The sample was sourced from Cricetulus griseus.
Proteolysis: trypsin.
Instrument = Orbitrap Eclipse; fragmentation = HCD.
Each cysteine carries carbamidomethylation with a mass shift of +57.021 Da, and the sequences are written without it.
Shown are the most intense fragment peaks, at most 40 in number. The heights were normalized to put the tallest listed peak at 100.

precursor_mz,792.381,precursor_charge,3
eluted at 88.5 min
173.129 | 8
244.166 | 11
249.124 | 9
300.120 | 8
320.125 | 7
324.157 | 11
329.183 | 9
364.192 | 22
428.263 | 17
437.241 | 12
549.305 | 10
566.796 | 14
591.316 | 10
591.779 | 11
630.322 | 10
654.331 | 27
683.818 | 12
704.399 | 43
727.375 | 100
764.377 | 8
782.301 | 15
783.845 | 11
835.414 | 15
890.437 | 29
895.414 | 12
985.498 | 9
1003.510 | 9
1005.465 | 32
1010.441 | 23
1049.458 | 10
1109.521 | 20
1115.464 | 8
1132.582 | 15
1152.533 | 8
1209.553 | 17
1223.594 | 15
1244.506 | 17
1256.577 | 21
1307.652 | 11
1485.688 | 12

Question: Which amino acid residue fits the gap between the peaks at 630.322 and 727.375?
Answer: Spacing 97.053 -> proline (P), residue mass 97.053.

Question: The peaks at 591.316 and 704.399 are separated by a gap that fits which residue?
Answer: The residue matching the gap of 113.083 is leucine or isoleucine (L/I), residue mass 113.084.

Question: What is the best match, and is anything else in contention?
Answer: LPPEPGLPDSYGFDYPSDVGPR (very strong, 99%)

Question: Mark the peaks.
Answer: 300.120 is internal-PDS; 320.125 is internal-GFD; 324.157 is internal-PPE; 364.192 is y7 2+; 428.263 is y4; 437.241 is b4; 591.316 is b6; 630.322 is y6; 704.399 is b7; 727.375 is y7; 890.437 is y8; 985.498 is b10-H2O; 1003.510 is b10; 1005.465 is y9; 1152.533 is y10; 1209.553 is y11; 1223.594 is b12; 1485.688 is b14
Likely also present: SIQFVDWCPTGFK (2+, m/z 792.88): 329.183 is b3; 549.305 is y5; 895.414 is y7; 1010.441 is y8; 1256.577 is y10